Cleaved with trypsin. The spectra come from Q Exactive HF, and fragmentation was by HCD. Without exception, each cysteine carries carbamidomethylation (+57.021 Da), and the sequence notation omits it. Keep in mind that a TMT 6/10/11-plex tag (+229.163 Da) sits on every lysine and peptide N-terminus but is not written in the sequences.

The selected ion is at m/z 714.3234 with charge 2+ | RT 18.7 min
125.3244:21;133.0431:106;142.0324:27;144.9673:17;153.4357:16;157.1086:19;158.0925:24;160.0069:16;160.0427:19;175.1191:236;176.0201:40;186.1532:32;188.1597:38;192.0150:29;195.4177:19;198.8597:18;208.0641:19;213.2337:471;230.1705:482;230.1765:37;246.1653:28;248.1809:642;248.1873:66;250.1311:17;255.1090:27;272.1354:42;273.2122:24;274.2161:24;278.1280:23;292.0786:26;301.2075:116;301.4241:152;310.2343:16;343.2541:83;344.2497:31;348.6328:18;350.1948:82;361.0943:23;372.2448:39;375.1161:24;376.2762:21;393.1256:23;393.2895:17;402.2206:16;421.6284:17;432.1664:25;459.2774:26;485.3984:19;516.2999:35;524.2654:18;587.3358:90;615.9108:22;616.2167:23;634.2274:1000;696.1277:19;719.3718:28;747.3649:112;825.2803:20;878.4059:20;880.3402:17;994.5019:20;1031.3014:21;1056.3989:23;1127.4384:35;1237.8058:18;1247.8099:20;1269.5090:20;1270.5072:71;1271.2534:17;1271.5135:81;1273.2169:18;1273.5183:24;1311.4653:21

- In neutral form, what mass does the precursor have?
  1426.632 Da, obtained as 2 × (m/z − 1.00728).

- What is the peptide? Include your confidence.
  AASGACMTCNR
How sure: 0.99
Also possible: nothing close

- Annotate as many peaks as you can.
  immonium C(cam)	133.04
y1-H2O	157.11
y1-NH3	158.09
y1	175.12
whole tag	230.17
y2-NH3	272.14
a1	273.21
b1	301.21
a2	344.25
b2	372.24
y3-NH3	432.17
b3	459.28
b4	516.30
b5	587.34
a6	719.37
b6	747.36
b7	878.41
y9	1056.40
y10	1127.44

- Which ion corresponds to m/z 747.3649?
  The ion b6 accounts for m/z 747.3649: the first 6 residues (AASGAC), charge 1+.

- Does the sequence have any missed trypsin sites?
  Missed sites: 0.

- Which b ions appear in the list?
  b1, b2, b3, b4, b5, b6 and b7.

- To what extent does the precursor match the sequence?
  Expected m/z 714.3232; deviation +0.3 ppm.